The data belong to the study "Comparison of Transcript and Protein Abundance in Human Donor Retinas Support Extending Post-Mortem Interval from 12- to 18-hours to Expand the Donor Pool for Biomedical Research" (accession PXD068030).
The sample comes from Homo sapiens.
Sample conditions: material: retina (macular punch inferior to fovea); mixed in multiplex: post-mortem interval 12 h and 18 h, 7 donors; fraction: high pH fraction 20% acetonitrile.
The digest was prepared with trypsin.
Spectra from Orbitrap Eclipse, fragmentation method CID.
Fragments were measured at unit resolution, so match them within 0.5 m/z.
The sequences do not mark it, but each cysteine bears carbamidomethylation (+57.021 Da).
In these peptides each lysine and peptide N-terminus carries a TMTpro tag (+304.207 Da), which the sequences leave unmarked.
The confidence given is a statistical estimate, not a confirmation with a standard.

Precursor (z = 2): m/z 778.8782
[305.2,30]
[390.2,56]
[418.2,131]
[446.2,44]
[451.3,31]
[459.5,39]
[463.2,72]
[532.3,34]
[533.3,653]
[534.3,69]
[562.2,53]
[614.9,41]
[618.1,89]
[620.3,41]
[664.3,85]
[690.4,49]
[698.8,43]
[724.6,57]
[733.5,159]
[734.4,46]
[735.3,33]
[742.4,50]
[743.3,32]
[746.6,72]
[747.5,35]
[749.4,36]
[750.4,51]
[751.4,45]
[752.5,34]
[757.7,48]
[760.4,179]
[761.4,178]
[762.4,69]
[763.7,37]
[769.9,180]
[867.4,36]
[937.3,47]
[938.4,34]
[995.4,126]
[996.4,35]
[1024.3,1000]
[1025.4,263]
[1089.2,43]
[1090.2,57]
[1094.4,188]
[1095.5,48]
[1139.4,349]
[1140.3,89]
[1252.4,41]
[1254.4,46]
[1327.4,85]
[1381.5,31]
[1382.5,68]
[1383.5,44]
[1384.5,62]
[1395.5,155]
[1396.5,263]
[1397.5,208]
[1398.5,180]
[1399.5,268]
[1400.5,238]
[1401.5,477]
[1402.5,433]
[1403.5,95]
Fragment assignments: a1 = 390.2 | b1 = 418.2 | y3-NH3 = 446.2 | y3 = 463.2 | b2 = 533.3 | b2 isotope = 534.3 | y4 = 562.2 | b3 = 620.3 | y5 = 690.4 | parent-H2O²⁺ = 769.9 | b5 = 867.4 | y7 = 937.3 | y7 isotope = 938.4 | b6 = 995.4 | b6 isotope = 996.4 | y8 = 1024.3 | y8 isotope = 1025.4 | b7 = 1094.4 | b7 isotope = 1095.5 | y9 = 1139.4 | y9 isotope = 1140.3 | b8 = 1254.4 | b9 = 1382.5 | b9 isotope = 1383.5
Putative peptide: IDSCSQVCQR
How sure: near certain
Modifications: only the fixed ones | Molecular formula: C55[13C]7H106N18[15N]2O22S2 | Calculated monoisotopic mass: 1555.7408 Da | Precursor error: +0.7 ppm | Matched intensity: 47% | Protein: Isoform 3 of Microtubule-associated protein 4 (MAP4, P27816-3) | Location: 445-454 | Organism: Homo sapiens | Measured neutral mass: 1555.742 Da | Order not shown by the fragments: C4-S5